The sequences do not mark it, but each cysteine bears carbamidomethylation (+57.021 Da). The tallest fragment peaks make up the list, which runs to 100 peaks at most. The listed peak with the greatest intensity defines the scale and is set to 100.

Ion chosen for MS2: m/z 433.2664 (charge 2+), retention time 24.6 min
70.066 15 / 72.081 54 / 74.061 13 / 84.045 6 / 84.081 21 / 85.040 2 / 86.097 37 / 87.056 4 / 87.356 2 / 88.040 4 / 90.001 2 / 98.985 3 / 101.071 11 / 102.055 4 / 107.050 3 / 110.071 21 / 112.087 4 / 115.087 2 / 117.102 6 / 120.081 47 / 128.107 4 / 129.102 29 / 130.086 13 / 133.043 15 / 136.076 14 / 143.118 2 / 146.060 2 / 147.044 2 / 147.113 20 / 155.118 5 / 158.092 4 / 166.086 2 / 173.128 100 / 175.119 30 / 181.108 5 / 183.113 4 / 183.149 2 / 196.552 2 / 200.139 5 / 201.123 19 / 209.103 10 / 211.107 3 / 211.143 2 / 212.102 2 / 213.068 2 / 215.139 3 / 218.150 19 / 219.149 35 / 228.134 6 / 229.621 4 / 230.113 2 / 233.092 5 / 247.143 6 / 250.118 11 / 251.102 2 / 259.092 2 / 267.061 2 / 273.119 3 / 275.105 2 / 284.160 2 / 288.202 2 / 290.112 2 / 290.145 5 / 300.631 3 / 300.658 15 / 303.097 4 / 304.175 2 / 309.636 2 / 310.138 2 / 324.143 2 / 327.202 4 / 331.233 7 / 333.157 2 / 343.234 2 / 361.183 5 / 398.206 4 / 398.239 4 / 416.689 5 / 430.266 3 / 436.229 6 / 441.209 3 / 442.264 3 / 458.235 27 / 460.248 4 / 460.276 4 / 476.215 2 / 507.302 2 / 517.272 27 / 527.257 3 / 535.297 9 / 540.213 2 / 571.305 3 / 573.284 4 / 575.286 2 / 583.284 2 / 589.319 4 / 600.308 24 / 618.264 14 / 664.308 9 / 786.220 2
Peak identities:
147.113 → y1
218.150 → y2
331.233 → y3
209.103 → b2
436.229 → b4
535.297 → b5
129.102 → y1-H2O
130.086 → y1-NH3
200.139 → y2-H2O
201.123 → y2-NH3
304.175 → b3-H2O
181.108 → a2
507.302 → a5
327.202 → int. LNV
398.239 → int. ALNV
72.081 → imm. V
84.081 → imm. K-NH3
86.097 → imm. L/I
87.056 → imm. N
110.071 → imm. H
Sequence: HALNVLAK (98%)
PTMs: none
Chemical formula: C39H68N12O10
Calculated monoisotopic mass: 864.5181 Da
Intensity explained: 33%
Backbone bonds with an ion: 5 of 7
Taxon: Sparus aurata

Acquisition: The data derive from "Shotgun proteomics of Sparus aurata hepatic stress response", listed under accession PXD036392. Species of origin: Sparus aurata. Liver proteins extracted in urea/thiourea/CHAPS, cleaned up, SP3 digestion with Trypsin/LysC; 500 ng peptides on nanoLC (50 cm C18 EASY-Spray) coupled to Q Exactive, positive-mode DDA top-10 HCD, label-free. Sample conditions: material: liver; trial: net handling; time: 45 days. Digestion protease: trypsin. Run on Q Exactive.